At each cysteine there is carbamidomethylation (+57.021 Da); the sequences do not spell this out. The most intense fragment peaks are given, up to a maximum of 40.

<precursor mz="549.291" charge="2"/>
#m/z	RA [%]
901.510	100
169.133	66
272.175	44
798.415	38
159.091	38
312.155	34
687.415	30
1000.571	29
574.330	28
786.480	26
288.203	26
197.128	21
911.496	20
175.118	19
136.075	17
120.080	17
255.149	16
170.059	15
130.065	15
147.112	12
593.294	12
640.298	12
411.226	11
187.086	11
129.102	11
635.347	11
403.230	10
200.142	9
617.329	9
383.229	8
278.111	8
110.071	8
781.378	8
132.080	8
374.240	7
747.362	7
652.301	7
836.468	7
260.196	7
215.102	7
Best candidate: WIYNFNIK, very high
Modified residues: none | Formula: C55H76N12O12 | Calculated monoisotopic mass: 1096.5706 Da | Share of listed intensity explained: 29% | Cleavages seen: 6 of 7 | Protein match: DnaJ homolog subfamily C member 25 (DNAJC25, Q9H1X3) | Protein positions: 266-273 | Protein's organism: Homo sapiens | Observed mass: 1096.567 Da | Stretches of unproven order: N4-F5
Marked peaks: imm. F = 120.080 | y1-18 = 129.102 | imm. Y = 136.075 | y1 = 147.112 | imm. W = 159.091 | y2 = 260.196 | a2 = 272.175 | y3 = 374.240 | y5 = 635.347 | y6-17 = 781.378 | y6 = 798.415 | y7 = 911.496

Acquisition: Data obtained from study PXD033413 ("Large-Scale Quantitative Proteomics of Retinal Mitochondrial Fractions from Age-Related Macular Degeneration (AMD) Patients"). Species sampled: Homo sapiens. Recorded for this sample: material: retinal pigment epithelium, organelle-enriched fraction; clinical group: no AMD (Minnesota Grading System stage 1). Protease: trypsin. MS used: Orbitrap Fusion Lumos.